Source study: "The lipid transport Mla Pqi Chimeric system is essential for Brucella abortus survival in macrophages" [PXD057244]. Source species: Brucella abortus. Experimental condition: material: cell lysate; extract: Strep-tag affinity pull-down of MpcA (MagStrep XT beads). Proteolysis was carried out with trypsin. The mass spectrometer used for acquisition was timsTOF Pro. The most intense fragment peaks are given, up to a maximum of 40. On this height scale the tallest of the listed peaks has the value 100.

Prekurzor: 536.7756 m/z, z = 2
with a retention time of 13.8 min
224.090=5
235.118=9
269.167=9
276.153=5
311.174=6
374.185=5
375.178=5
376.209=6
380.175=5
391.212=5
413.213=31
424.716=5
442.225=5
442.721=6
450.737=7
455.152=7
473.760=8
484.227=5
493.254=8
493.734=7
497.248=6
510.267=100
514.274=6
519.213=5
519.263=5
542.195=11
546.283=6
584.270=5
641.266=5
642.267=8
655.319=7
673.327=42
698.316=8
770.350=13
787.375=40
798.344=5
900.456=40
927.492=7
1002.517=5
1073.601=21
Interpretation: ATLNYPHEK [very high]
Explained intensity: 61%
Bond coverage: 6 of 8
Protein: NADH-quinone oxidoreductase subunit I (nuoI, Q57DU3)
Taxon: Brucella abortus
Residues the ladder does not order: A1-T2, E8-K9
Assigned peaks:
224.090=5 = unassigned
235.118=9 = int(PH)
269.167=9 = unassigned
276.153=5 = y2
311.174=6 = unassigned
374.185=5 = unassigned
375.178=5 = unassigned
376.209=6 = unassigned
380.175=5 = unassigned
391.212=5 = unassigned
413.213=31 = y3
424.716=5 = unassigned
442.225=5 = y7-NH3++
442.721=6 = unassigned
450.737=7 = y7++
455.152=7 = unassigned
473.760=8 = unassigned
484.227=5 = unassigned
493.254=8 = unassigned
493.734=7 = unassigned
497.248=6 = unassigned
510.267=100 = y4
514.274=6 = unassigned
519.213=5 = unassigned
519.263=5 = unassigned
542.195=11 = unassigned
546.283=6 = unassigned
584.270=5 = unassigned
641.266=5 = unassigned
642.267=8 = unassigned
655.319=7 = y5-H2O
673.327=42 = y5
698.316=8 = unassigned
770.350=13 = y6-NH3
787.375=40 = y6
798.344=5 = unassigned
900.456=40 = y7
927.492=7 = unassigned
1002.517=5 = unassigned
1073.601=21 = unassigned